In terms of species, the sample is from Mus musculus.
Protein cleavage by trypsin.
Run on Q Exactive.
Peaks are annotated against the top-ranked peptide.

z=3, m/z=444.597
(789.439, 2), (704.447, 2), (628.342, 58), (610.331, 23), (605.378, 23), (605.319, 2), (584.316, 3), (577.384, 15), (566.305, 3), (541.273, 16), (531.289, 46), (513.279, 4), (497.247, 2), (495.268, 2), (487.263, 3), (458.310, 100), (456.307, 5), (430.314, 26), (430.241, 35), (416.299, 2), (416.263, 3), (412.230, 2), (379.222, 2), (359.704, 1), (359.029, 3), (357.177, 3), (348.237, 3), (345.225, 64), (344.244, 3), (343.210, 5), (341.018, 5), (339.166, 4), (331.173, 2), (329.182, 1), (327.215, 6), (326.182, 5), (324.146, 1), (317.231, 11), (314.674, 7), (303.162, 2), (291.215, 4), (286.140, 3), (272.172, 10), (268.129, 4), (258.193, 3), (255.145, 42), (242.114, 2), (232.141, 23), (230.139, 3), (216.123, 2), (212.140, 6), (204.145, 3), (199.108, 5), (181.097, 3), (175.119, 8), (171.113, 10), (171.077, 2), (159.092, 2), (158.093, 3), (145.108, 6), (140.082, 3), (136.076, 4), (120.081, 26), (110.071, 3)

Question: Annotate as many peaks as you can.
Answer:
* 175.12 = y1
* 272.17 = y2
* 343.21 = y3
* 430.24 = y4
* 531.29 = y5
* 628.34 = y6
* 314.67 = y6^2+
* 232.14 = b1
* 345.23 = b2
* 458.31 = b3
* 605.38 = b4
* 704.45 = b5
* 158.09 = y1-17
* 255.15 = y2-17
* 326.18 = y3-17
* 412.23 = y4-18
* 513.28 = y5-18
* 610.33 = y6-18
* 327.22 = b2-18
* 204.15 = a1
* 317.23 = a2
* 430.31 = a3
* 577.38 = a4
* 171.11 = int PT-28
* 181.10 = int PT-18
* 199.11 = int PT
* 268.13 = int PTS-18
* 286.14 = int PTS
* 357.18 = int PTSA
* 120.08 = immonium F
* 145.11 = whole tag

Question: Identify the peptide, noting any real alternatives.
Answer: (+144.10)-SILFVPTSAPR - very strong

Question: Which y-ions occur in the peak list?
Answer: y1, y2, y3, y4, y5 and y6.

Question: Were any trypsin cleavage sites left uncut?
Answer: None were missed.